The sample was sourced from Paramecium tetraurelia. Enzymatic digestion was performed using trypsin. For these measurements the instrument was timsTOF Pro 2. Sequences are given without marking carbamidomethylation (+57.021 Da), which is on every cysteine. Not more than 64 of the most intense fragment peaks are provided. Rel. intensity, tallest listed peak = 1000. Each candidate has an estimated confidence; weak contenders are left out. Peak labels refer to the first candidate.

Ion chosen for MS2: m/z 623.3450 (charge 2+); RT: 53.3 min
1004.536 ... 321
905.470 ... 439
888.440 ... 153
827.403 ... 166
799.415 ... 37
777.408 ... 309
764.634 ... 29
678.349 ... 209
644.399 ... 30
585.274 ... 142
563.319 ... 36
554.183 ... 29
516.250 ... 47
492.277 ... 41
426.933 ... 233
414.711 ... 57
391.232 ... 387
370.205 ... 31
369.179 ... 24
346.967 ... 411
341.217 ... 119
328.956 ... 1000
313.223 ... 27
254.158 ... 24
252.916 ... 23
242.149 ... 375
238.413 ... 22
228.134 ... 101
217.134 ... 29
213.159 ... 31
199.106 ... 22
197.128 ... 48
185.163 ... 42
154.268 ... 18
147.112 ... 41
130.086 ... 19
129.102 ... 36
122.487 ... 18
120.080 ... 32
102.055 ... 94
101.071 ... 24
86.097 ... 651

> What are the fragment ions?
147.112 -> y1 +K, 391.232 -> y3 +PF, 492.277 -> y4 +T, 563.319 -> y5 +A, 678.349 -> y6 +D, 777.408 -> y7 +V, 905.470 -> y8 +Q, 1004.536 -> y9 +V, 242.149 -> b3 +GAI, 341.217 -> b4 +V, 129.102 -> y1-H2O, 130.086 -> y1-NH3, 888.440 -> y8-NH3, 101.071 -> a2, 313.223 -> a4, 185.163 -> internal IV-CO, 199.106 -> internal TP, 213.159 -> internal IV, 228.134 -> internal VQ, 86.097 -> imm. L/I, 120.080 -> imm. F

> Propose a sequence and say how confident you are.
GAIVQVDATPFK
Estimated probability: 99%

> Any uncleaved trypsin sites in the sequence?
Count: 0.